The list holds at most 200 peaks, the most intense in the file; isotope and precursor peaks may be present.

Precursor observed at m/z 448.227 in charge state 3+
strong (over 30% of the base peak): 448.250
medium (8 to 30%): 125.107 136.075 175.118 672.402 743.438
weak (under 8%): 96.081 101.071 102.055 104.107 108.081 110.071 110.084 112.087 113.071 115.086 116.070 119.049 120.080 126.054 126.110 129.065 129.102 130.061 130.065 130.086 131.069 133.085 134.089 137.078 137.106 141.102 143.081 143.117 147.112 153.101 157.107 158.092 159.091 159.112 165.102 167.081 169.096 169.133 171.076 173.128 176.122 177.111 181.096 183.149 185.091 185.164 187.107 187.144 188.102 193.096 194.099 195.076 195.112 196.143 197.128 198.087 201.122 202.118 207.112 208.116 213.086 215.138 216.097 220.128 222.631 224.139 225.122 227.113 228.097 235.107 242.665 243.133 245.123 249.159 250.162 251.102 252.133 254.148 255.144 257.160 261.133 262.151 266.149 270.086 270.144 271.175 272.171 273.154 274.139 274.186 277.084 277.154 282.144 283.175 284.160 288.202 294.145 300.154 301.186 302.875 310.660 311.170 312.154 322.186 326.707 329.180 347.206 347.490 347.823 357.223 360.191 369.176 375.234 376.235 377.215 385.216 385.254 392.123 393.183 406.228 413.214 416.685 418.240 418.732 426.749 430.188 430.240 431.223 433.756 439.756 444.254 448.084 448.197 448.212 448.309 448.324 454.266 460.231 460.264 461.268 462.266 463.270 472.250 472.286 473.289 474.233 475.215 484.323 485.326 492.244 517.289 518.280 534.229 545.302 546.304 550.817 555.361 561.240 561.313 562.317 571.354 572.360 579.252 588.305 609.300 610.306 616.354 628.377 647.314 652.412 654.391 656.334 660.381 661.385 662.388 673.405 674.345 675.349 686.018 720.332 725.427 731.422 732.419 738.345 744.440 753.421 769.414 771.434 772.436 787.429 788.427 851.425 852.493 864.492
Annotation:
175.118: y1
288.202: y2
375.234: y3
462.266: y4
609.300: y5
738.345: y6
851.425: y7
216.097: b2
329.180: b3
492.244: b4
157.107: y1-H2O
158.092: y1-NH3
271.175: y2-NH3
357.223: y3-H2O
444.254: y4-H2O
222.631: y4-H2O 2+
545.302: y5-CH4SO
674.345: y6-CH4SO
720.332: y6-H2O
787.429: y7-CH4SO
198.087: b2-H2O
311.170: b3-H2O
312.154: b3-NH3
474.233: b4-H2O
475.215: b4-NH3
588.305: b5-NH3
188.102: a2
301.186: a3
102.055: imm(E)
112.087: imm(R-NH3)
136.075: imm(Y)
137.078: imm(Y) isotope
176.122: y1 isotope
376.235: y3 isotope
463.270: y4 isotope
546.304: y5-CH4SO isotope
610.306: y5 isotope
675.349: y6-CH4SO isotope
788.427: y7-CH4SO isotope
Best candidate: NTLYLEM[Oxidation]SSLR (firm)
Matched intensity: 16%
Backbone bonds with an ion: 9 of 10
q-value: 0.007
Neutral mass: 1341.659 Da
Stretches of unproven order: N1-T2

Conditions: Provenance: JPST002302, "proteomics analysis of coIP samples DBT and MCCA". The sample was taken from Mus musculus. Sample details: genotype: wild type; treatment: anti-MCCA antibody pull-down. Digested with trypsin. Note that the data were acquired on Q Exactive with HCD fragmentation.